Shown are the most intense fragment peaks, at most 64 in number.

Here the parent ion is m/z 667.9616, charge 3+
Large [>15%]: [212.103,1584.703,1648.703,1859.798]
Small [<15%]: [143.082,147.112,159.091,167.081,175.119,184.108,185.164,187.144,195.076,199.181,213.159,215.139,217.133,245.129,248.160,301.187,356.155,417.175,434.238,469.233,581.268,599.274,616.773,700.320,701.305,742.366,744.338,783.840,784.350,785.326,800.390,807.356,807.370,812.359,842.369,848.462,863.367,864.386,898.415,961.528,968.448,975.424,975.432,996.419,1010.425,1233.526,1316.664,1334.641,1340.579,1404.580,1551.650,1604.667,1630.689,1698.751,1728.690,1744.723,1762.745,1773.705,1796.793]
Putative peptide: none found
Precursor neutral mass: 2000.863 Da

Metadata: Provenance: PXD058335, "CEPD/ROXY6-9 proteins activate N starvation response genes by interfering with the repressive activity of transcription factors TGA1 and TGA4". Source species: Arabidopsis thaliana. The sample: strain: Col-0; material: root; treatment: biotin 150 µM, 1 h; extract: streptavidin pull-down of biotinylated proteins. The digest was prepared with trypsin. Analysis was carried out on Q Exactive HF. Note that fragments of known charge are reported as if singly charged.